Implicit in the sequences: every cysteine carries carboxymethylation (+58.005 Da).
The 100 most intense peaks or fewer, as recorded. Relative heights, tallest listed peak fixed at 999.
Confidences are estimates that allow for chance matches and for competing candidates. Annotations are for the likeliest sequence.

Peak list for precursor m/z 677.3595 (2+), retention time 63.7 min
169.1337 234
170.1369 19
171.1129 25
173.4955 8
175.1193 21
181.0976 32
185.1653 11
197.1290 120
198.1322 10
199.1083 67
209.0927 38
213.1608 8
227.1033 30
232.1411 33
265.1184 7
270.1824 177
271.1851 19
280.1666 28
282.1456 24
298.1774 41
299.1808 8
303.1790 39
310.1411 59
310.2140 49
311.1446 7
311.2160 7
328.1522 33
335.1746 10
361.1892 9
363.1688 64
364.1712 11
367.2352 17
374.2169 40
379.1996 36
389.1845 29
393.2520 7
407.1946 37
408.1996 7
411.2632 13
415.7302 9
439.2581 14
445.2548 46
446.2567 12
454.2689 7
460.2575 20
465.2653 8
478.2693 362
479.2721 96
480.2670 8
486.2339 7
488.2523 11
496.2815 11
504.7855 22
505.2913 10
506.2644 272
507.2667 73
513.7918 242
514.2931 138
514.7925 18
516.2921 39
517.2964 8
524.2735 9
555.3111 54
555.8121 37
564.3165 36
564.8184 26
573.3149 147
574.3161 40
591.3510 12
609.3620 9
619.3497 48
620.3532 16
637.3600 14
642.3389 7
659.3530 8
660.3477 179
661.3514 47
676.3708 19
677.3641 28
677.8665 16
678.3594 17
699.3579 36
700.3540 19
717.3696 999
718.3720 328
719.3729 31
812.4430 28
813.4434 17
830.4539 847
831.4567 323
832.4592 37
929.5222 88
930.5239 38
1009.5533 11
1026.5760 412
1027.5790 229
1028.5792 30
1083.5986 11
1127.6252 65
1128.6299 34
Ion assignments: 169.1337: PV-CO internal, 170.1369: PV-CO internal M+1, 171.1129: LG internal, 175.1193: y1, 185.1653: VL-CO internal, 197.1290: PV internal, 198.1322: PV internal M+1, 199.1083: a2, 209.0927: b2-H2O, 213.1608: VL internal, 227.1033: b2, 232.1411: y2, 270.1824: VLG internal, 271.1851: VLG internal M+1, 280.1666: TPV-H2O internal, 298.1774: TPV internal, 299.1808: TPV internal M+1, 303.1790: y3, 310.1411: b3-H2O, 310.2140: PVL internal, 311.1446: b3-H2O M+1, 311.2160: PVL internal M+1, 328.1522: b3, 367.2352: PVLG internal, 374.2169: y4, 407.1946: b4-H2O, 408.1996: b4-H2O M+1, 411.2632: TPVL internal, 415.7302: y10(2+), 445.2548: y5, 446.2567: y5 M+1, 454.2689: PVLGS internal, 465.2653: y11(2+), 496.2815: a5, 504.7855: y12-H2O(2+), 505.2913: y12-H2O(2+) M+1, 506.2644: b5-H2O, 507.2667: b5-H2O M+1, 513.7918: y12(2+), 514.2931: y12(2+) M+1, 514.7925: y12(2+) M+2, 516.2921: y6, 517.2964: y6 M+1, 524.2735: b5, 555.3111: y13-H2O(2+), 555.8121: y13-H2O(2+) M+1, 564.3165: y13(2+), 564.8184: y13(2+) M+1, 573.3149: y7, 574.3161: y7 M+1, 609.3620: a6, 619.3497: b6-H2O, 620.3532: b6-H2O M+1, 637.3600: b6, 642.3389: y8-H2O, 660.3477: y8, 661.3514: y8 M+1, 677.3641: precursor(2+), 677.8665: precursor(2+) M+1, 699.3579: y9-H2O, 717.3696: y9, 718.3720: y9 M+1, 719.3729: y9 M+2, 812.4430: y10-H2O, 813.4434: y10-H2O M+1, 830.4539: y10, 831.4567: y10 M+1, 832.4592: y10 M+2, 929.5222: y11, 930.5239: y11 M+1, 1009.5533: y12-NH3, 1026.5760: y12, 1027.5790: y12 M+1, 1028.5792: y12 M+2, 1127.6252: y13, 1128.6299: y13 M+1
Suggested sequence: EPTPVLGSGAAAAGR
ID confidence: 0.99
Modifications: none
Molecular formula: C57H96N18O20
Share of listed intensity explained: 88%
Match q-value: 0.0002
From protein: Lamina-associated polypeptide 2, isoform alpha (TMPO, P42166)

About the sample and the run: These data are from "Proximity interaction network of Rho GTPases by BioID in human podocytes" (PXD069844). Material from Homo sapiens was analysed. Conditions of this sample: material: immortalized podocytes, streptavidin pulldown; treatment: BioID bait Rac1; genotype: nucleotide-free mutant. Protease for the digest: trypsin. The experiment used Orbitrap Fusion as its mass spectrometer.